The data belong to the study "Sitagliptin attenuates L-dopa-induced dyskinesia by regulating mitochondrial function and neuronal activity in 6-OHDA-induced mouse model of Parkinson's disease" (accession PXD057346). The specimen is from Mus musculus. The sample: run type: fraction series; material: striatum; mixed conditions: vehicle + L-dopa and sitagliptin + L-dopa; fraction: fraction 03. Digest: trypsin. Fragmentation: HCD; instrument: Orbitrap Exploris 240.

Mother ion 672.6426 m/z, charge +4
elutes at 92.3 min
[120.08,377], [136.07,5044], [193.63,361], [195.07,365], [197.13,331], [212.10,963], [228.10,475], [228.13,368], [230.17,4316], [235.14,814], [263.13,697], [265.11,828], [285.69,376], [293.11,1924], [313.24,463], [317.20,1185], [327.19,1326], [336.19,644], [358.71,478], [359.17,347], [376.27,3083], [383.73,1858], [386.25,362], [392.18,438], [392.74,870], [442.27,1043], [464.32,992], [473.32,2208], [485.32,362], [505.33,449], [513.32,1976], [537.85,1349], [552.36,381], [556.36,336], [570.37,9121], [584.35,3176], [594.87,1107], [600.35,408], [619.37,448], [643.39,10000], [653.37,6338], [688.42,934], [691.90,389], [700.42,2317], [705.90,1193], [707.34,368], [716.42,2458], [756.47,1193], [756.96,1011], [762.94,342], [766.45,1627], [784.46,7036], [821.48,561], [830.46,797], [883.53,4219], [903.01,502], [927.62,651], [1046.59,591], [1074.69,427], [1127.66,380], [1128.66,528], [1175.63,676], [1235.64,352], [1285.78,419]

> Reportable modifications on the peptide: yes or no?
Yes, the following: a TMT 6/10/11-plex tag on the N-terminus, a TMT 6/10/11-plex tag on K15 and a TMT 6/10/11-plex tag on K18.

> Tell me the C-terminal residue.
That is lysine (K).

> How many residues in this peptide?
18 amino acid residues.

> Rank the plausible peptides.
(tmt)-SPVASIVYELNPNFK(tmt)PPK(tmt) - 0.99

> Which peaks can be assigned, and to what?
120.08 Imm-F
136.07 Imm-Y
197.13 internal-PV
212.10 internal-NP
228.13 internal-LN
230.17 tag ion
235.14 internal-VY-CO
263.13 internal-VY
265.11 internal-YE-CO
285.69 y3++
293.11 internal-YE
317.20 b1
359.17 internal-PNF
376.27 y1
386.25 a2
392.18 internal-VYE
464.32 y4++
473.32 y2
485.32 a3
505.33 internal-FK(tmt)
513.32 b3
537.85 y5++
552.36 y3-H2O
556.36 a4
570.37 y3
584.35 b4
594.87 y6++
619.37 internal-NFK(tmt)
643.39 y7++
653.37 b5-H2O
691.90 y8-NH3++
700.42 y8++
716.42 internal-PNFK(tmt)
756.47 a6
756.96 y9++
766.45 b6-H2O
784.46 b6
821.48 y10++
883.53 b7
903.01 y11++
927.62 y4
1046.59 b8
1074.69 y5
1175.63 b9
1285.78 y7

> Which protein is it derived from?
Asparagine--tRNA ligase, cytoplasmic (Nars1, Q8BP47), residues 379 to 396.